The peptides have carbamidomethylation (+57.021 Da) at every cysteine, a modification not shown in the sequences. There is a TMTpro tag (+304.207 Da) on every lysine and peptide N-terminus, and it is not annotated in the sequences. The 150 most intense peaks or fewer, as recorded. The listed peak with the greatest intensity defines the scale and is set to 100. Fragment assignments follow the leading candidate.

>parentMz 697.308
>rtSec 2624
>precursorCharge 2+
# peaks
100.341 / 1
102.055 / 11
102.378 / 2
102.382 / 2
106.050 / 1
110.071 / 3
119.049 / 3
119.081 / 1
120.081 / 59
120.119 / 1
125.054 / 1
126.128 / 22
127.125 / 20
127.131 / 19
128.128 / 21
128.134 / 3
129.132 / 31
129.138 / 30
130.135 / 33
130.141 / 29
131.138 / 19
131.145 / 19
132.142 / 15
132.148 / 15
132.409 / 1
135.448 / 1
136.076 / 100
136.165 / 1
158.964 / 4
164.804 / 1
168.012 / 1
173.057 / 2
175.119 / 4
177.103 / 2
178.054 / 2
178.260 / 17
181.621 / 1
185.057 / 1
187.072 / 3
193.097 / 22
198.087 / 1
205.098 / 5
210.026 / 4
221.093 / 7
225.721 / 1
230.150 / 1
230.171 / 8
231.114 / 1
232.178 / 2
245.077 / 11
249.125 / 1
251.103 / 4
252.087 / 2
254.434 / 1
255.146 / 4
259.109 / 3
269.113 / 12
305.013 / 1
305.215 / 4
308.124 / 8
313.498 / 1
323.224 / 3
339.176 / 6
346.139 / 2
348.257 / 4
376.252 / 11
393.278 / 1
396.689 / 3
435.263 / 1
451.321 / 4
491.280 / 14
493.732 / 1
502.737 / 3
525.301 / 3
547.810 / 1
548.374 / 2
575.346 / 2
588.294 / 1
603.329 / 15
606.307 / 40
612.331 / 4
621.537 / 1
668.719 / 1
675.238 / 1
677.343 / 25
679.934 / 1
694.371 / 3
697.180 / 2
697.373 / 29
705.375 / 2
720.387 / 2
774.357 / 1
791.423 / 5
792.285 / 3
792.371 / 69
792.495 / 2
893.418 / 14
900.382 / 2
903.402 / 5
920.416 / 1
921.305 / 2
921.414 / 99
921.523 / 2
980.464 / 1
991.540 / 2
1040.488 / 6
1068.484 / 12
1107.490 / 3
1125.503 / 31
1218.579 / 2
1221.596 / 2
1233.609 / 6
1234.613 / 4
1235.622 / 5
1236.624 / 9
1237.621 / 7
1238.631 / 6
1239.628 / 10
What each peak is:
102.055 imm E
106.050 y1
120.081 imm F
126.128 tag reporter
127.125 tag reporter
127.131 tag reporter
128.128 tag reporter
128.134 tag reporter
129.132 tag reporter
129.138 tag reporter
130.135 tag reporter
130.141 tag reporter
131.138 tag reporter
131.145 tag reporter
132.142 tag reporter
132.148 tag reporter
136.076 imm Y
177.103 int. FG-CO
187.072 int. DA
193.097 int. GY-CO
205.098 int. FG
221.093 int. GY
245.077 int. DE
251.103 y2-H2O
269.113 y2
305.215 intact tag
308.124 y3-H2O
348.257 a1
376.252 b1
491.280 b2
588.294 b3-H2O
606.307 b3
677.343 b4
774.357 b5-H2O
792.371 b5
893.418 a6
903.402 b6-H2O
921.414 b6
1040.488 a7
1068.484 b7
1107.490 b8-H2O
1125.503 b8
Match: ADDADEFGYS, probability 99%
Mods: only the fixed ones | Chemical formula: C54[13C]7H85N11[15N]2O24 | Explained intensity: 78% | Backbone bonds with an ion: 9 of 9 | From protein: Staphylococcal nuclease domain-containing protein 1 (Snd1, Q78PY7) | Measured neutral mass: 1392.601 Da

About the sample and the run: In terms of species, the sample is from Mus musculus. Sample conditions: material: heart. Proteolytic enzyme: trypsin. MS instrument: Orbitrap Fusion Lumos | fragmentation: HCD.